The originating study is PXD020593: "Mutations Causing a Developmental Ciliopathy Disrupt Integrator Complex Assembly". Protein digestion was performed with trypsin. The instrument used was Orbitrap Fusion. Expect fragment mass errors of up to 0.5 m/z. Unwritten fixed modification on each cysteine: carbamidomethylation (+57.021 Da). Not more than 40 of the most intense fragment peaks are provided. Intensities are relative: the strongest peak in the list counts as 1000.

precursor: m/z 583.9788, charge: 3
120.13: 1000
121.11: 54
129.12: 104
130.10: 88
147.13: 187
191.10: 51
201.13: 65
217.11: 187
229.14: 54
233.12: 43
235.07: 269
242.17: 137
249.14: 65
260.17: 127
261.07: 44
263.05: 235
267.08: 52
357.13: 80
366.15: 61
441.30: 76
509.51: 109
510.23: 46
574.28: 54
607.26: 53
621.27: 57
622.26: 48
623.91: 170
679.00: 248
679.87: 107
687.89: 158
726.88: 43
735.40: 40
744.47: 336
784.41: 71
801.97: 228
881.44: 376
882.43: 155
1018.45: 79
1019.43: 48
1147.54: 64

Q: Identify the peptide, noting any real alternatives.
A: FDLQVEHPYTFLLK, 0.99

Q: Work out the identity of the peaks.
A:
mz,ion
147.13,y1
260.17,y2
621.27,y5
784.41,y6
881.44,y7
441.30,y7++
1018.45,y8
509.51,y8++
1147.54,y9
574.28,y9++
623.91,y10++
687.89,y11++
744.47,y12++
801.97,y13++
263.05,b2
129.12,y1-H2O
242.17,y2-H2O
679.00,y11-H2O++
735.40,y12-H2O++
235.07,a2
120.13,immonium F
882.43,y7 M+1
1019.43,y8 M+1